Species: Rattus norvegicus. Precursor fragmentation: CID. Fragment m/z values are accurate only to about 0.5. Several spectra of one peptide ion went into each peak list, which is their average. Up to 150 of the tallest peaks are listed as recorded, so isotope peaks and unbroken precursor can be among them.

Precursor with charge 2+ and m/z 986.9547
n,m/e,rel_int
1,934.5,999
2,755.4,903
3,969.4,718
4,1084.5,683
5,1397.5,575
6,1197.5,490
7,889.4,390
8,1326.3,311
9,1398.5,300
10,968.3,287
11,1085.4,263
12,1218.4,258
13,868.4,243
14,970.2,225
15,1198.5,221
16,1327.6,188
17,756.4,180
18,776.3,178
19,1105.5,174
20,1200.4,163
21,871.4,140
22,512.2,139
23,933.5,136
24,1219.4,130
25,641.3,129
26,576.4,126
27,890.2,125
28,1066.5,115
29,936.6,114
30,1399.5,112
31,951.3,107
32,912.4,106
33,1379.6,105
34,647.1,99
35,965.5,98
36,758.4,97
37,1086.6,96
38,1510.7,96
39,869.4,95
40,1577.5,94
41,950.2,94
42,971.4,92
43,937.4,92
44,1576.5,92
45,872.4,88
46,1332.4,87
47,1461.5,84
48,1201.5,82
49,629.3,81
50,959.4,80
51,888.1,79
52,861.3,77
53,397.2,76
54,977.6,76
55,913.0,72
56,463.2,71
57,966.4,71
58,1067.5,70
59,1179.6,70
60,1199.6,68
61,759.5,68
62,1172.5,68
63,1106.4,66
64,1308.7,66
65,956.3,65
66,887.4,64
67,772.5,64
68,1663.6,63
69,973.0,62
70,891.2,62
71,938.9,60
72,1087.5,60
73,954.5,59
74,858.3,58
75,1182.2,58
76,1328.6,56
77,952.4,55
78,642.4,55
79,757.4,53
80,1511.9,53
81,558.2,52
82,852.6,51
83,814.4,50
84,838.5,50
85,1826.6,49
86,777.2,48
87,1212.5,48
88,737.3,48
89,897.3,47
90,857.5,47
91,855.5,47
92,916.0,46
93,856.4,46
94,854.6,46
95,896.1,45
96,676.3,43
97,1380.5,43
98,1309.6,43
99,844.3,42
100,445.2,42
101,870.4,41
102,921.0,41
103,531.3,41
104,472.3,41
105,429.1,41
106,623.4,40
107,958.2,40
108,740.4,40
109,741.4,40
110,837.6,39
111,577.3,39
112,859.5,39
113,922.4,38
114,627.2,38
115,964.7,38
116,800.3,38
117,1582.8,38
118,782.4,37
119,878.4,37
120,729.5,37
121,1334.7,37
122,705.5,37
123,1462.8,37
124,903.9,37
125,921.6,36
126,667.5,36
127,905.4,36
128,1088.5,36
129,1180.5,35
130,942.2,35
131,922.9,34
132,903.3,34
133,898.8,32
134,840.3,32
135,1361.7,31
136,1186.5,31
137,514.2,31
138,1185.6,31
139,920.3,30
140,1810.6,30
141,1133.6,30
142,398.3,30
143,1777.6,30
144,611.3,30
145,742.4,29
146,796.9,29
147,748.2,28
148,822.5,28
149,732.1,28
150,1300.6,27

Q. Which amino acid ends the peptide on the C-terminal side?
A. It is lysine (K).

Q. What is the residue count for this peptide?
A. Length: 17 residues.

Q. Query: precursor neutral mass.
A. The expression (m/z − 1.00728) × 2 evaluates to 1971.895 Da.

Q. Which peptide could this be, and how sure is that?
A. FDEAIAELDTLNEDSYK - 0.99

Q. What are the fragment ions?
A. y3 at 397.2, b4-H2O at 445.2, b4 at 463.2, y4 at 512.2, b5-H2O at 558.2, b5 at 576.4, b5 M+1 at 577.3, b6-H2O at 629.3, y5 at 641.3, y5 M+1 at 642.4, y6-H2O at 737.3, y6 at 755.4, y6 M+1 at 756.4, b7-H2O at 758.4, b7 at 776.3, b7 M+1 at 777.2, y7 at 868.4, y7 M+1 at 869.4, b8-H2O at 871.4, b8-H2O M+1 at 872.4, b8 at 889.4, y8 at 969.4, y9-H2O at 1066.5, y9 at 1084.5, y9 M+1 at 1085.4, b10 at 1105.5, b10 M+1 at 1106.4, y10-H2O at 1179.6, y10 at 1197.5, y10 M+1 at 1198.5, y12-H2O at 1379.6, y12 at 1397.5, y12 M+1 at 1398.5, b13 at 1461.5, y13 at 1510.7

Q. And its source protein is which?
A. 14-3-3 protein theta (Ywhaq, P68255), residues 196 to 212.

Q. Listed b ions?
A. b4, b5, b7, b8, b10 and b13.

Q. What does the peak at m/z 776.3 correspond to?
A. The ion observed at m/z 776.3 is b7. It represents the first 7 residues (FDEAIAE), charge 1+.

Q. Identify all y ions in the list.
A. y3, y4, y5, y6, y7, y8, y9, y10, y12 and y13.